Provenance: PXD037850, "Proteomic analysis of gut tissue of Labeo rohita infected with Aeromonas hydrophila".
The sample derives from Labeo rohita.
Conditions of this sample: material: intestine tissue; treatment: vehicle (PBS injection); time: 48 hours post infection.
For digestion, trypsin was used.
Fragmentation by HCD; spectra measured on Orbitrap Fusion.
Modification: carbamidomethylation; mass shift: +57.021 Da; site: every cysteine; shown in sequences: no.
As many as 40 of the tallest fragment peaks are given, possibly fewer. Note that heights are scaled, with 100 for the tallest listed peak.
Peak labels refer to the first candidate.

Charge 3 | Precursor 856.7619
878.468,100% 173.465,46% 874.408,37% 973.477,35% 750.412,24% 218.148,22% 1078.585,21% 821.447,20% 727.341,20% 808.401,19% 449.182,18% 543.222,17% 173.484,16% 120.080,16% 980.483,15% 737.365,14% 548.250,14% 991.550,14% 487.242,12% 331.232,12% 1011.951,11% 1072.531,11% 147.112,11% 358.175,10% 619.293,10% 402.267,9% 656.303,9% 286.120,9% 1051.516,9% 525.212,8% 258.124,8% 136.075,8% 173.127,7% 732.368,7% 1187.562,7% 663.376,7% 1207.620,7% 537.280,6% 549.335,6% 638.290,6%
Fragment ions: [(147.112, "y(1)"), (218.148, "y(2)"), (331.232, "y(3)"), (402.267, "y(4)"), (549.335, "y(5)"), (663.376, "y(6)"), (750.412, "y(7)"), (821.447, "y(8)"), (878.468, "y(9)"), (991.550, "y(10)"), (1078.585, "y(11)"), (1207.620, "y(12)"), (543.222, "b(5)"), (656.303, "b(6)"), (727.341, "b(7)"), (874.408, "b(8)"), (973.477, "b(9)"), (1072.531, "b(10)"), (1187.562, "b(11)"), (525.212, "b(5)-18"), (638.290, "b(6)-18"), (120.080, "imm(F)")]
Proposed sequence: CGPLDIAFVVDSSESIGASNFAIAK (prob. 99%)
Mods: only the fixed ones
Elemental formula: C113H178N28O38S
Precursor error: +2.4 ppm
From protein: Tryptophan 2,3-dioxygenase (TDO2, A0A498NRY6)
Protein positions: 878-902
Neutral mass: 2567.264 Da
Residues whose order the peaks leave open: C1-D5